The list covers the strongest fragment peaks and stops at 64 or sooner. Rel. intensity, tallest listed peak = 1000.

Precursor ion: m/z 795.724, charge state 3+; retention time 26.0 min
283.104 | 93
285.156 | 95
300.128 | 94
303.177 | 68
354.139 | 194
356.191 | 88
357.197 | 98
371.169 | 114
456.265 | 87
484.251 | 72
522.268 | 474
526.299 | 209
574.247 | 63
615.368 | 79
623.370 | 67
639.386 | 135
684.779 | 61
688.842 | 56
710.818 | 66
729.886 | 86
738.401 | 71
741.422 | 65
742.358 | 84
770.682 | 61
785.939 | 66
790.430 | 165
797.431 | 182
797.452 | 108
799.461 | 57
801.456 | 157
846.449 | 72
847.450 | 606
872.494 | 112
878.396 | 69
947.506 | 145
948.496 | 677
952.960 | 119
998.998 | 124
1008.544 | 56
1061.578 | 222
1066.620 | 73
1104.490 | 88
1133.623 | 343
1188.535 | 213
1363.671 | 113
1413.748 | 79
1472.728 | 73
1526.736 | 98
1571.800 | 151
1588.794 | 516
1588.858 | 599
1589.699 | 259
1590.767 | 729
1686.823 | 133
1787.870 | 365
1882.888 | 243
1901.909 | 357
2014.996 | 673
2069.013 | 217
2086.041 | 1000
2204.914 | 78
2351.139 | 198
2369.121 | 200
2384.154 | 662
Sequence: [Carbamidomethyl]-NQALNTDNYGHDLASVQALQR [70%] / other [30%]
Neutral mass: 2384.150 Da
Ion assignments:
283.104 | 93 = b2-NH3
285.156 | 95 = unknown
300.128 | 94 = b2
303.177 | 68 = y2
354.139 | 194 = b3-NH3
356.191 | 88 = unknown
357.197 | 98 = unknown
371.169 | 114 = b3
456.265 | 87 = unknown
484.251 | 72 = b4
522.268 | 474 = unknown
526.299 | 209 = unknown
574.247 | 63 = unknown
615.368 | 79 = y5
623.370 | 67 = unknown
639.386 | 135 = unknown
684.779 | 61 = unknown
688.842 | 56 = unknown
710.818 | 66 = unknown
729.886 | 86 = unknown
738.401 | 71 = unknown
741.422 | 65 = unknown
742.358 | 84 = unknown
770.682 | 61 = unknown
785.939 | 66 = unknown
790.430 | 165 = unknown
797.431 | 182 = unknown
797.452 | 108 = unknown
799.461 | 57 = unknown
801.456 | 157 = y7
846.449 | 72 = unknown
847.450 | 606 = unknown
872.494 | 112 = y8
878.396 | 69 = unknown
947.506 | 145 = unknown
948.496 | 677 = unknown
952.960 | 119 = unknown
998.998 | 124 = y18-H2O 2+
1008.544 | 56 = unknown
1061.578 | 222 = unknown
1066.620 | 73 = unknown
1104.490 | 88 = unknown
1133.623 | 343 = unknown
1188.535 | 213 = unknown
1363.671 | 113 = unknown
1413.748 | 79 = unknown
1472.728 | 73 = unknown
1526.736 | 98 = unknown
1571.800 | 151 = y14
1588.794 | 516 = unknown
1588.858 | 599 = unknown
1589.699 | 259 = unknown
1590.767 | 729 = unknown
1686.823 | 133 = y15
1787.870 | 365 = y16
1882.888 | 243 = unknown
1901.909 | 357 = y17
2014.996 | 673 = y18
2069.013 | 217 = y19-NH3
2086.041 | 1000 = y19
2204.914 | 78 = unknown
2351.139 | 198 = unknown
2369.121 | 200 = unknown
2384.154 | 662 = unknown

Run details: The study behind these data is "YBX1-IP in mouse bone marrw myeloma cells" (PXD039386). Sample origin: Mus musculus. Sample conditions: material: bone marrow myeloma cells; treatment: immunoprecipitation with anti-YBX1 antibody; extract: YBX1 immunoprecipitate, in-gel trypsin digest. The digest was prepared with trypsin. Instrument: Q Exactive HF, CID.